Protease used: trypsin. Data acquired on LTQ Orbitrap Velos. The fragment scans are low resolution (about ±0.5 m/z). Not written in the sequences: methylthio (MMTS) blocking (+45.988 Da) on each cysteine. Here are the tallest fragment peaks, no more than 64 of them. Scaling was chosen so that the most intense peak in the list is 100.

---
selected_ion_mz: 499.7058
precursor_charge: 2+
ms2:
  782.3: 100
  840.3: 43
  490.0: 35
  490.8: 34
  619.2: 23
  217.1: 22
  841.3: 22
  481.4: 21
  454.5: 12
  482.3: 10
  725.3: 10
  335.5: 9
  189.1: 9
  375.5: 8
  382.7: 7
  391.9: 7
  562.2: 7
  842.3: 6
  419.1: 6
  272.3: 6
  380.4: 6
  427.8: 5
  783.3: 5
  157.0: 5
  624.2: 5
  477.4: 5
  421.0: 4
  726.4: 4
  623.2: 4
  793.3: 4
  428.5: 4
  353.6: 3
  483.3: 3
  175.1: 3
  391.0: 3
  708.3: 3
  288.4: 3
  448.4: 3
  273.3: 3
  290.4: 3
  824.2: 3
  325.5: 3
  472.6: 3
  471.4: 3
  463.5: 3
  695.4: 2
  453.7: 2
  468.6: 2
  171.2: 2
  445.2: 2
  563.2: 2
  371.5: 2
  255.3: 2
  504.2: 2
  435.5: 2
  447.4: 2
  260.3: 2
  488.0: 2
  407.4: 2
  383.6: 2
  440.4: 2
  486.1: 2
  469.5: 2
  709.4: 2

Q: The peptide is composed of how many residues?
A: Residue count: 8.

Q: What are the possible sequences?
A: SEYDEAER
Certainty: 99%
Close rivals: -

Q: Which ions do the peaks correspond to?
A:
y1+ 175.1
a2+ 189.1
b2+ 217.1
y4+ 504.2
y5+ 619.2
b5+ 624.2
b6+ 695.4
y6+ 782.3
y6+ M+1 783.3
b7+ 824.2

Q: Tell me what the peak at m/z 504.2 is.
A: At m/z 504.2: y4+, corresponding to the last 4 residues (EAER), charge 1+.

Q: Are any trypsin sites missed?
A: Zero missed sites.

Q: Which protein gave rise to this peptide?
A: Glucosidase 2 subunit beta (BEMITA_LOCUS9244, A0A9P0AF82), residues 378 to 385.

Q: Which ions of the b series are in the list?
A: b2, b5, b6 and b7.